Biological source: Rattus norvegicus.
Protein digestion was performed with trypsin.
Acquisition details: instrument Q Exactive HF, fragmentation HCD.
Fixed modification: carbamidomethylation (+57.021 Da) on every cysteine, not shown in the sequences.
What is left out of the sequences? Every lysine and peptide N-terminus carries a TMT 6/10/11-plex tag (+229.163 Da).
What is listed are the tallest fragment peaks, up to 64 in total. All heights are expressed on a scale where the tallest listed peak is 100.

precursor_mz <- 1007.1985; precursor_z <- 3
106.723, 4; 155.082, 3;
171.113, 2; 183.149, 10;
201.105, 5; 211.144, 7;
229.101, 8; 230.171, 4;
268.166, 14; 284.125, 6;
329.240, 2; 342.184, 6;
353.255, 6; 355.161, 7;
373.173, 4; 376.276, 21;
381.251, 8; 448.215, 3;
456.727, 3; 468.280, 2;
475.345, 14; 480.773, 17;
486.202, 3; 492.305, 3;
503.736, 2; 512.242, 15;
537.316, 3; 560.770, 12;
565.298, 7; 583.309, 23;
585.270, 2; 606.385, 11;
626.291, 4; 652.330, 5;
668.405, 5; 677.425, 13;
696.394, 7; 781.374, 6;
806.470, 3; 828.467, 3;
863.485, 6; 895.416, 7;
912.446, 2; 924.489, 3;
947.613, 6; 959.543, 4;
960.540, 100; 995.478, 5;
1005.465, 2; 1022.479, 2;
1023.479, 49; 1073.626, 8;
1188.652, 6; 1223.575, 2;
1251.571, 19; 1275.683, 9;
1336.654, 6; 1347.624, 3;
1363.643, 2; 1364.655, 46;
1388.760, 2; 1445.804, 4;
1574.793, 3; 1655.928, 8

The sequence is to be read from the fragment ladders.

Precursor (3+) at m/z 1007.1985: neutral mass 3018.574 Da.

From a start of water plus a proton (19.018), the y ions read from the C-terminal end:
y1 376.276: +357.258 = K(+229.16)
y2 475.345: +99.069 = V
y3 606.385: +131.040 = M
y4 677.425: +71.040 = A
y5 806.470: +129.045 = E
y6 863.485: +57.015 = G
y7 960.540: +97.055 = P
y8 1073.626: +113.086 = L/I
y9 1188.652: +115.026 = D
y10 1275.683: +87.031 = S
y11 1388.760: +113.077 = L/I
y 1655.928: +267.168 = an unassigned stretch
Whole peptide (MH+) minus the last y ion: 1363.65 = an unassigned stretch

b ions: N-terminus first, starting mass one proton (1.007):
b1 329.240: +328.233 = V with the terminal +229.16
b2 492.305: +163.065 = Y
b3 652.330: +160.025 = C(+57.02)
b4 781.374: +129.044 = E
b5 895.416: +114.042 = N
b6 1023.479: +128.063 = Q
b8 1251.571: +228.092 = a gap (could be D + L/I, or E + V, or M + P, or N + N, in either order)
b9 1364.655: +113.084 = L/I
b11 1574.793: +210.138 = a gap (could be L/I + P, in either order)

b 1574.793 plus y 1388.760 differs from the neutral mass plus two protons by 57.04 = G

Sequence with mass gaps: VYCENQ<gap 228.092>L<gap 210.138>GLSDLPGEAMVK. Each L may be isoleucine.

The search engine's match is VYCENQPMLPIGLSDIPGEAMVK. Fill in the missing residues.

PM accounts for the 228.092 gap (calc. 228.093).
PI accounts for the 210.138 gap (calc. 210.137).
The whole peptide comes to 3018.563 Da, against 3018.574 measured.

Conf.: 99%
Fragment ions: 155.082: internal-PG, 171.113: internal-IG, 183.149: internal-LP-CO, 201.105: internal-PM-CO, 211.144: internal-LP, 229.101: internal-PM, 230.171: whole tag, 268.166: internal-PIG, 284.125: internal-PGE, 329.240: b1, 342.184: internal-PML, 355.161: internal-PGEA, 373.173: internal-GLSD, 376.276: y1, 381.251: internal-LPIG, 468.280: internal-PIGLS, 475.345: y2, 480.773: y7 2+, 486.202: internal-PGEAM, 492.305: b2, 537.316: y8 2+, 583.309: internal-PIGLSD, 585.270: internal-PGEAMV, 606.385: y3, 652.330: b3, 677.425: y4, 781.374: b4, 806.470: y5, 828.467: y14 2+, 863.485: y6, 895.416: b5, 960.540: y7, 995.478: a6, 1005.465: b6-H2O, 1023.479: b6, 1073.626: y8, 1188.652: y9, 1223.575: a8, 1251.571: b8, 1275.683: y10, 1336.654: a9, 1347.624: b9-NH3, 1364.655: b9, 1388.760: y11, 1574.793: b11, 1655.928: y14